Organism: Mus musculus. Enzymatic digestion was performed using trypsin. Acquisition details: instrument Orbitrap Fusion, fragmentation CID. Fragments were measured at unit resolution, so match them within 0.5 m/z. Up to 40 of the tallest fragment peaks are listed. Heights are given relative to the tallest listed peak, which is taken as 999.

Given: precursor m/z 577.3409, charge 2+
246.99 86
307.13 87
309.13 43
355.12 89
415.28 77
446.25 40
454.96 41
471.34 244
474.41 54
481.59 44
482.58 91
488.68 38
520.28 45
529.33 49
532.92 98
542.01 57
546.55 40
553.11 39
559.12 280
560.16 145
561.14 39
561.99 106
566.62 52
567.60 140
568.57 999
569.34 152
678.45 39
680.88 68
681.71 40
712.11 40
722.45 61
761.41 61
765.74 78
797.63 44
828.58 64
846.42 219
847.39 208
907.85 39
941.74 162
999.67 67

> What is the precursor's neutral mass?
It is 1152.667 Da, since (m/z − 1.00728) × 2 gives that value.

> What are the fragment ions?
828.58 is y7, 941.74 is y8, 471.34 is y8 2+, 999.67 is b9

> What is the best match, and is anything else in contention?
VIIM(ox)ILNGEK(+8) (99%)